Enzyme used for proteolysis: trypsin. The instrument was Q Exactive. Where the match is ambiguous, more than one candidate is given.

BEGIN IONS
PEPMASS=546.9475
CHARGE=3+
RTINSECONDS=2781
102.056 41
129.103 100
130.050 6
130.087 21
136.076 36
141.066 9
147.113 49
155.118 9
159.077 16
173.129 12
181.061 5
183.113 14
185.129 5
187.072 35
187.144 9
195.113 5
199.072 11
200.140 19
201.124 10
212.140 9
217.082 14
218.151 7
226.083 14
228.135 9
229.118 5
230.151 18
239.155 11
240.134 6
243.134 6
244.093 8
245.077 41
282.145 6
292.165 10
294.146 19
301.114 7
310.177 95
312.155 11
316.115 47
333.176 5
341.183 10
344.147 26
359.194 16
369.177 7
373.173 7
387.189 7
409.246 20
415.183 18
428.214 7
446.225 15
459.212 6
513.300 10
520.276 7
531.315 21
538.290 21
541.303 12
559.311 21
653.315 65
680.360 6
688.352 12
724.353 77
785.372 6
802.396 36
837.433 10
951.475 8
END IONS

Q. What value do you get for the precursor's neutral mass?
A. 1637.821 Da. Working: subtract the proton mass 1.00728 from the m/z, then multiply by 3.

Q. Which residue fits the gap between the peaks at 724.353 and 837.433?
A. Here the gap is 113.080, a match for leucine or isoleucine (L/I) with its residue mass of 113.084.

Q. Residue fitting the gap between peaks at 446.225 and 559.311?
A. Spacing 113.086 -> leucine or isoleucine (L/I), residue mass 113.084.

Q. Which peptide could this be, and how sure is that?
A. TKESIENLADEVYK, probability 0.99

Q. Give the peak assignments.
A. 147.113 -> y1 | 310.177 -> y2 | 409.246 -> y3 | 538.290 -> y4 | 653.315 -> y5 | 724.353 -> y6 | 837.433 -> y7 | 951.475 -> y8 | 230.151 -> b2 | 359.194 -> b3 | 446.225 -> b4 | 559.311 -> b5 | 688.352 -> b6 | 802.396 -> b7 | 129.103 -> y1-H2O | 130.087 -> y1-NH3 | 292.165 -> y2-H2O | 520.276 -> y4-H2O | 212.140 -> b2-H2O | 341.183 -> b3-H2O | 428.214 -> b4-H2O | 541.303 -> b5-H2O | 785.372 -> b7-NH3 | 531.315 -> a5 | 159.077 -> int(AD-CO) | 173.129 -> int(SI-CO) | 183.113 -> int(SI-H2O) | 185.129 -> int(LA) | 187.072 -> int(AD) | 199.072 -> int(ES-H2O) | 200.140 -> int(NL-CO) | 201.124 -> int(SI) | 217.082 -> int(ES) | 226.083 -> int(EN-H2O) | 228.135 -> int(NL) | 229.118 -> int(EV) | 243.134 -> int(IE) | 244.093 -> int(EN) | 245.077 -> int(DE) | 316.115 -> int(ADE) | 344.147 -> int(DEV) | 415.183 -> int(ADEV) | 459.212 -> int(ESIE) | 102.056 -> imm. E | 136.076 -> imm. Y